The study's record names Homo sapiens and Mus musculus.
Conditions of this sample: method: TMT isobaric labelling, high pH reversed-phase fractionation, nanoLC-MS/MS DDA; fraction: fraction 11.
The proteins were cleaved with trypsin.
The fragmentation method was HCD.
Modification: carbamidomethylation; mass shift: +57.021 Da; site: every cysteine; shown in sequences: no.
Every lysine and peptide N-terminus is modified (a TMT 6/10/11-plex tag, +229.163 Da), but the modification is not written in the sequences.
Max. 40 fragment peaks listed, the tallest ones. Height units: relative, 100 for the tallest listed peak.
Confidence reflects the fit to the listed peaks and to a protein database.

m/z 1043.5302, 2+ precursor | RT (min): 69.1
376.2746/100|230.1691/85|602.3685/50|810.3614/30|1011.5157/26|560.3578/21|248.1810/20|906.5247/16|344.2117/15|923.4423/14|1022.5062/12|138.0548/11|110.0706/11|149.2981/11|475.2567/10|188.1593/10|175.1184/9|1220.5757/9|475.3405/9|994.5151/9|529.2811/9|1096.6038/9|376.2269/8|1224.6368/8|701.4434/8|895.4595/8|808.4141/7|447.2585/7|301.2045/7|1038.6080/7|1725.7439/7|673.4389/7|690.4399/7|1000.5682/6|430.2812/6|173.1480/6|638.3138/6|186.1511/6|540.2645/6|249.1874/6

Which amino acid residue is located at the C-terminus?
K, lysine.

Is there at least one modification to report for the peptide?
Yes, it is modified: oxidation on M8.

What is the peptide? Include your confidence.
  NMYGDLVM[Oxidation]DTVPEK, high, 99%

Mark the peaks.
230.17 = tag ion, 344.21 = b1, 376.27 = y1, 447.26 = a2, 475.26 = b2, 602.37 = y3, 638.31 = b3, 701.44 = y4, 810.36 = b5, 923.44 = b6, 994.52 = a7, 1022.51 = b7, 1220.58 = b9-CH4SO